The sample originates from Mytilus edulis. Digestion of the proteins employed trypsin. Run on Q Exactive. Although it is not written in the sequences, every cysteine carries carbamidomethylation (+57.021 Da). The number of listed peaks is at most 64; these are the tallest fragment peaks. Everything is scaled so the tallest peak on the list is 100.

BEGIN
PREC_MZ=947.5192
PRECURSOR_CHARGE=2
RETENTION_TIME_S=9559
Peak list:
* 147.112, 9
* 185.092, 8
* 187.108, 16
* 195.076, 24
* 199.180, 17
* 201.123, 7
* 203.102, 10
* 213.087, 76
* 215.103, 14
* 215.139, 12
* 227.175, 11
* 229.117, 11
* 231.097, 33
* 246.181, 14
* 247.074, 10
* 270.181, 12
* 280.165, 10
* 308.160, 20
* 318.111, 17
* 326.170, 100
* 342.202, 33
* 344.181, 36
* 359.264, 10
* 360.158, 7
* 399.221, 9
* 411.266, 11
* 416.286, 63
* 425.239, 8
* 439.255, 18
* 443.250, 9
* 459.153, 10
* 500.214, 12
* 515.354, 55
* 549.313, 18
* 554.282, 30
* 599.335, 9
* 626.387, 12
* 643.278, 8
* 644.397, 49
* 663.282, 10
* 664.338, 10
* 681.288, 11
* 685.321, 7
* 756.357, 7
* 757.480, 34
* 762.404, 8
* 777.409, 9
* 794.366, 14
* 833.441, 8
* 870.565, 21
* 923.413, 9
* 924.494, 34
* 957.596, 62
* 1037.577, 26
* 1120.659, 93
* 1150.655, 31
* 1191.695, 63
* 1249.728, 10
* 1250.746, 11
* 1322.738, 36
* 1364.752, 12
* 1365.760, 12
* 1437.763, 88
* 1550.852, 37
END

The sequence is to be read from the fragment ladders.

For the precursor at m/z 947.5192 in charge state 2+, the neutral mass is 1893.024 Da.

With water plus a proton (19.018) as the starting point, the y ladder from the C-terminus reads:
y1 147.112: +128.094 = K
y2 246.181: +99.069 = V
y3 359.264: +113.083 = L/I
y4 416.286: +57.022 = G
y5 515.354: +99.068 = V
y6 644.397: +129.043 = E
y7 757.480: +113.083 = L/I
y8 870.565: +113.085 = L/I
y9 957.596: +87.031 = S
y10 1120.659: +163.063 = Y
y11 1191.695: +71.036 = A
y12 1322.738: +131.043 = M
y13 1437.763: +115.025 = D
y14 1550.852: +113.089 = L/I
From the final y ion to the whole peptide (MH+): 343.18 = unidentified residues

Start at 1.007 (a proton) and follow the b series from the N-terminus:
b2 231.097: +230.090 = a gap that could be E + T, or M + V
b3 344.181: +113.084 = L/I

Combined: {230.090}LLDMAYSLLEVGLVK. These steps give only the mass of each gap. Each L may be isoleucine.

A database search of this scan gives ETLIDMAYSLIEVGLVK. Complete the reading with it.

The gap of 230.090 is ET, calculated 230.090.
Total: 1893.017 Da calculated, 1893.024 Da from the precursor.

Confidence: 99%
Interpreted peaks:
147.112	y1
199.180	internal-LI-CO
201.123	internal-SL
203.102	a2
213.087	b2-H2O
215.139	internal-TL
227.175	internal-LI
229.117	internal-ID
231.097	b2
246.181	y2
247.074	internal-DM
270.181	internal-VGL
318.111	internal-DMA
326.170	b3-H2O
342.202	internal-LID
344.181	b3
359.264	y3
360.158	internal-IDM
399.221	internal-IEVG
416.286	y4
439.255	b4-H2O
443.250	internal-TLID
515.354	y5
554.282	b5-H2O
626.387	y6-H2O
644.397	y6
685.321	b6-H2O
756.357	b7-H2O
757.480	y7
870.565	y8
957.596	y9
1120.659	y10
1191.695	y11
1322.738	y12
1437.763	y13
1550.852	y14
Likely also present: DVEGQDVLLFIDNIFR [z=2] - b2 215.103, y4 549.313, y5 664.338, y7 924.494, y8 1037.577, y9 1150.655, y10 1249.728, y11 1364.752